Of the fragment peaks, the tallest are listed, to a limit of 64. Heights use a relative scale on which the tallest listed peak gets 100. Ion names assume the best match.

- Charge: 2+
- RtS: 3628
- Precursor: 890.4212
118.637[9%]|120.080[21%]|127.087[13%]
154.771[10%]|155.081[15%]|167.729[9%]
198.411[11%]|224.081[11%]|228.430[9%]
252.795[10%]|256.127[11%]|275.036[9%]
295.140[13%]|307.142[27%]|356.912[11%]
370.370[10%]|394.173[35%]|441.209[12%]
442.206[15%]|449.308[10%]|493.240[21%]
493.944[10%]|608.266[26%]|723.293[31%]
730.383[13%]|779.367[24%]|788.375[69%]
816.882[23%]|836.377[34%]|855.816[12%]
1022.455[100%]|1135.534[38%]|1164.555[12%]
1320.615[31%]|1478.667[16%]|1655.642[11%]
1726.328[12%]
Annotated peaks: 307.142 -> y2 | 394.173 -> y3 | 493.240 -> y4 | 608.266 -> y5 | 723.293 -> y6 | 836.377 -> y7 | 1022.455 -> y8 | 1135.534 -> y9 | 1320.615 -> y11 | 788.375 -> y14++ | 816.882 -> y15++ | 779.367 -> y14-H2O++ | 442.206 -> b5-H2O | 127.087 -> internal-GP-CO | 155.081 -> internal-GP | 256.127 -> internal-PGT | 441.209 -> internal-PGTGQ | 120.080 -> F immonium
Peptide call: FGPGTGQIWLDDVSC(cam)K
Reliability: 99%
Other contenders: none
Chemical formula: C79H118N20O25S
Monoisotopic mass: 1778.8298 Da
Precursor error: -1.1 ppm
Explained intensity: 72%
Backbone bonds with an ion: 11 of 15

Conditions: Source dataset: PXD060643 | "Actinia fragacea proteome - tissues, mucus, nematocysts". The biological material was derived from Actinia fragacea. Recorded for this sample: extract: SDT buffer protein extract, trypsin digest. Proteolytic enzyme: trypsin. Instrument used: Q Exactive HF.